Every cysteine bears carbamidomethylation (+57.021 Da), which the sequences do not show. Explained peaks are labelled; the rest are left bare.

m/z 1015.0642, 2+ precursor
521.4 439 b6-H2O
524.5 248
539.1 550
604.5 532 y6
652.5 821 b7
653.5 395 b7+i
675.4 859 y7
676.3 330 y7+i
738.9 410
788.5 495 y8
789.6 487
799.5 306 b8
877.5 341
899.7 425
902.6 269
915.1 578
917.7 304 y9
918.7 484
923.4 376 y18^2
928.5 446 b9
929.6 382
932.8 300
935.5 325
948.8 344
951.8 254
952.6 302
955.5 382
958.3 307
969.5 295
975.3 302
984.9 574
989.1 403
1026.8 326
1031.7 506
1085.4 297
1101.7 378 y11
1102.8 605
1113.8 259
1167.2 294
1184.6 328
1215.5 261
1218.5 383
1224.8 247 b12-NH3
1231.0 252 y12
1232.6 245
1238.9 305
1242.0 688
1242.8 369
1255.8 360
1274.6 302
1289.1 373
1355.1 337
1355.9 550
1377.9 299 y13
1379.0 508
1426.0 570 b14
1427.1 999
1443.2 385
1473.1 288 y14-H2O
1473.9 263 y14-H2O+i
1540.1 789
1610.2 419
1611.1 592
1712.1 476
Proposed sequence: (fo)-GVPASVIFEALELALATATK (confidence 0.90)
Theoretical neutral mass: 2028.1143 Da | Error: -0.2 ppm | Share of listed intensity explained: 29% | Backbone bonds with an ion: 8 of 19 | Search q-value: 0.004 | Neutral mass: 2028.114 Da | Order not shown by the fragments: G1-V2, P3-I7, A10-L11, L15-K20

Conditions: The proteins had been digested by trypsin. MS2 resolution: low (0.5 m/z tolerance).